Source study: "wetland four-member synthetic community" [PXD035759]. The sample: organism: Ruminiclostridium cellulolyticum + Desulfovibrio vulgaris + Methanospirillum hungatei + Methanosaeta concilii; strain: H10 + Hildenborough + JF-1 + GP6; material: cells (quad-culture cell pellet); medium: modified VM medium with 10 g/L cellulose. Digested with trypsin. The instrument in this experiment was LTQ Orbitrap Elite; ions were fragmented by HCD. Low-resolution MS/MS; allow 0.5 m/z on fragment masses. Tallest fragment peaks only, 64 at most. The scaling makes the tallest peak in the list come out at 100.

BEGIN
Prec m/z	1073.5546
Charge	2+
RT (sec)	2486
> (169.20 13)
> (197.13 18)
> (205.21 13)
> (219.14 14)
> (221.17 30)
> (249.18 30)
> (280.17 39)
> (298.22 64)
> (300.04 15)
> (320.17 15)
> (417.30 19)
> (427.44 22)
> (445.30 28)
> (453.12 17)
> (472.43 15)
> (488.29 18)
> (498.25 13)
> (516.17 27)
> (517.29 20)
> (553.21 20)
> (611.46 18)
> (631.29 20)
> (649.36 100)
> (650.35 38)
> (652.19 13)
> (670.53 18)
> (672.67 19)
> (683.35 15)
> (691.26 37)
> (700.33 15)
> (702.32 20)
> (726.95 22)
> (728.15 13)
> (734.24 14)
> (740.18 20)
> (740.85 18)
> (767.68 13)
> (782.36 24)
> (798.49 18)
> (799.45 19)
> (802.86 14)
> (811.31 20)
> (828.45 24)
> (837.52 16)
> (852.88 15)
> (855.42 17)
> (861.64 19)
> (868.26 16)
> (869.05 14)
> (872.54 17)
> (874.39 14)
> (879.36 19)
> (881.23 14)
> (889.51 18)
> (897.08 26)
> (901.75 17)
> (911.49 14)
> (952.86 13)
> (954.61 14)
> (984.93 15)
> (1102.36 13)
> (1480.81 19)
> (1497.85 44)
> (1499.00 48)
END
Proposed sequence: VTVGTANGKPGDTVTVPVTFAD
Estimated confidence: 70%
Peak annotations: y2 at 205.21; y4 at 453.12; y6 at 649.36; b3 at 300.04; b8 at 700.33; b9 at 828.45; b16 at 1497.85; y6-H2O at 631.29; b8-NH3 at 683.35; b9-NH3 at 811.31; b16-NH3 at 1480.81; y6 M+1 at 650.35; b16 M+1 at 1499.00